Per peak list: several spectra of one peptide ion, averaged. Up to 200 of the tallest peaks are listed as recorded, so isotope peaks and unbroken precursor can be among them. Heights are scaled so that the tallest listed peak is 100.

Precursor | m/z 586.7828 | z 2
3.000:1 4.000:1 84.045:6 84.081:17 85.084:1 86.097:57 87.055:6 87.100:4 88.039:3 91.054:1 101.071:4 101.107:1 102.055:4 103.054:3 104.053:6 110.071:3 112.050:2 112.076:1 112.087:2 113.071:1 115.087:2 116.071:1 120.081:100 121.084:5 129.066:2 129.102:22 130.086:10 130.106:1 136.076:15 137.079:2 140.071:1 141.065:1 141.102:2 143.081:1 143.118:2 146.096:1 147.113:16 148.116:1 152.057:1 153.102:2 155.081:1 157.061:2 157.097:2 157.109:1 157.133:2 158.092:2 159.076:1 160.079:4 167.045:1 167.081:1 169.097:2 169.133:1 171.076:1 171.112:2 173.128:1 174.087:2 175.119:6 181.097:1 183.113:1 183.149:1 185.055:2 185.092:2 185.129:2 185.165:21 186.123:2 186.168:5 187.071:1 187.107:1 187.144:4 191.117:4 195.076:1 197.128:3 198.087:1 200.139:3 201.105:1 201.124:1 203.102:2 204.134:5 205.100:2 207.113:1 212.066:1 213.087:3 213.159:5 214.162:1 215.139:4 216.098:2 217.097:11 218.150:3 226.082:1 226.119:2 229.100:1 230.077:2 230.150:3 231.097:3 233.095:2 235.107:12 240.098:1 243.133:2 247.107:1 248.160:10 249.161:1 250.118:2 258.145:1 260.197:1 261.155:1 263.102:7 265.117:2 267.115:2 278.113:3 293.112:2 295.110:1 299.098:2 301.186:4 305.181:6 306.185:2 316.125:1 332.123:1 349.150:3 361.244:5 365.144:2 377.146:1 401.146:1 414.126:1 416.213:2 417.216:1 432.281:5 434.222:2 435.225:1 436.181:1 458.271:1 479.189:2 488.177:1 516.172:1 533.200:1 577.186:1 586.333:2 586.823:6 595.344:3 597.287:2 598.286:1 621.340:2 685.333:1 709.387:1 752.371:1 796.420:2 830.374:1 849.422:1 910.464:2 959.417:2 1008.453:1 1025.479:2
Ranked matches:
#1 FDNSNYALTK - 99%
Mods: none
Chemical formula: C52H77N13O18
Theoretical neutral mass: 1171.5510 Da
Annotated peaks: F immonium = 120.081 | L/I immonium = 86.097 | y1-H2O = 129.102 | K-NH3 immonium = 84.081 | y1 = 147.113 | Y immonium = 136.076 | a2 = 235.107 | y1-NH3 = 130.086 | y2 = 248.160 | b2 = 263.102 | N immonium = 87.055 | y3 = 361.244 | y4 = 432.281 | F immonium isotope = 121.084 | L/I immonium isotope = 87.100 | LT internal = 215.139 | LT-CO internal = 187.144 | D immonium = 88.039 | a3 = 349.150 | NY internal = 278.113 | y2-H2O = 230.150 | y5 = 595.344 | LT-H2O internal = 197.128 | y7 = 796.420 | DN internal = 230.077 | SNY internal = 365.144 | y8 = 910.464 | NSNY internal = 479.189 | AL internal = 185.129 | Y immonium isotope = 137.079 | AL-CO internal = 157.133 | NY-CO internal = 250.118 | y9 = 1025.479 | y6 = 709.387 | SNYA internal = 436.181 | NSN internal = 316.125 | K immonium = 101.107 | y1 isotope = 148.116 | y1-H2O isotope = 130.106 | y2 isotope = 249.161 | b3 = 377.146 | K-NH3 immonium isotope = 85.084

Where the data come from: The material is from Escherichia coli. These are HCD spectra.